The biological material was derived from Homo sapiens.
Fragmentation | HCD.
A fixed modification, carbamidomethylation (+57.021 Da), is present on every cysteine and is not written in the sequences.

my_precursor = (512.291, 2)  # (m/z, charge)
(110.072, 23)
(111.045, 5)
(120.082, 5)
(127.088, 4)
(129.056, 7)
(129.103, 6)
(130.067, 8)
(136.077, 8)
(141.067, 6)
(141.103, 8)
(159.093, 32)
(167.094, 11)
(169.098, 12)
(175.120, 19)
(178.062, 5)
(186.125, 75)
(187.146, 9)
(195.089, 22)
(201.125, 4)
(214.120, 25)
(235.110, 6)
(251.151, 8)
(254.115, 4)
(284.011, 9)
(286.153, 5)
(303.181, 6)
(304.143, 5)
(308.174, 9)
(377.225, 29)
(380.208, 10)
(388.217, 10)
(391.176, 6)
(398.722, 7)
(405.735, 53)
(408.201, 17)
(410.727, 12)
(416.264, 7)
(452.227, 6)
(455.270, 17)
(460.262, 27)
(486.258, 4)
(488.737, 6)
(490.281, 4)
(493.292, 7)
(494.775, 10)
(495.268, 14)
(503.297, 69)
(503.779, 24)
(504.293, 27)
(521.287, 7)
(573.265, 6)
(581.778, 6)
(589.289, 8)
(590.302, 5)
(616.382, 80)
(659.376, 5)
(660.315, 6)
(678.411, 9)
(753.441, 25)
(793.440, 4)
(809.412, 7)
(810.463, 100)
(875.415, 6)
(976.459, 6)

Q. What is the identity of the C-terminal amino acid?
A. It is arginine (R).

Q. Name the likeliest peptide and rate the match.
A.
#1 NVGHLSIQR, probability 99%

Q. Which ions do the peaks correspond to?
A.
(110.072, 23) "H immonium"
(111.045, 5) "unassigned"
(120.082, 5) "unassigned"
(127.088, 4) "unassigned"
(129.056, 7) "unassigned"
(129.103, 6) "unassigned"
(130.067, 8) "unassigned"
(136.077, 8) "unassigned"
(141.067, 6) "unassigned"
(141.103, 8) "unassigned"
(159.093, 32) "unassigned"
(167.094, 11) "int(GH-28)"
(169.098, 12) "unassigned"
(175.120, 19) "y1"
(178.062, 5) "unassigned"
(186.125, 75) "a2"
(187.146, 9) "unassigned"
(195.089, 22) "int(GH)"
(201.125, 4) "int(LS)"
(214.120, 25) "b2"
(235.110, 6) "unassigned"
(251.151, 8) "int(HL)"
(254.115, 4) "b3-17"
(284.011, 9) "unassigned"
(286.153, 5) "y2-17"
(303.181, 6) "y2"
(304.143, 5) "unassigned"
(308.174, 9) "int(GHL)"
(377.225, 29) "y6^2"
(380.208, 10) "a4"
(388.217, 10) "unassigned"
(391.176, 6) "b4-17"
(398.722, 7) "unassigned"
(405.735, 53) "y7^2"
(408.201, 17) "b4"
(410.727, 12) "unassigned"
(416.264, 7) "y3"
(452.227, 6) "unassigned"
(455.270, 17) "y8^2"
(460.262, 27) "unassigned"
(486.258, 4) "unassigned"
(488.737, 6) "unassigned"
(490.281, 4) "unassigned"
(493.292, 7) "a5"
(494.775, 10) "unassigned"
(495.268, 14) "unassigned"
(503.297, 69) "y4"
(503.779, 24) "precursor-17^2"
(504.293, 27) "unassigned"
(521.287, 7) "b5"
(573.265, 6) "unassigned"
(581.778, 6) "unassigned"
(589.289, 8) "unassigned"
(590.302, 5) "b6-18"
(616.382, 80) "y5"
(659.376, 5) "unassigned"
(660.315, 6) "unassigned"
(678.411, 9) "unassigned"
(753.441, 25) "y6"
(793.440, 4) "y7-17"
(809.412, 7) "unassigned"
(810.463, 100) "y7"
(875.415, 6) "unassigned"
(976.459, 6) "unassigned"

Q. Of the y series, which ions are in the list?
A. y1, y2, y3, y4, y5, y6, y7 and y8.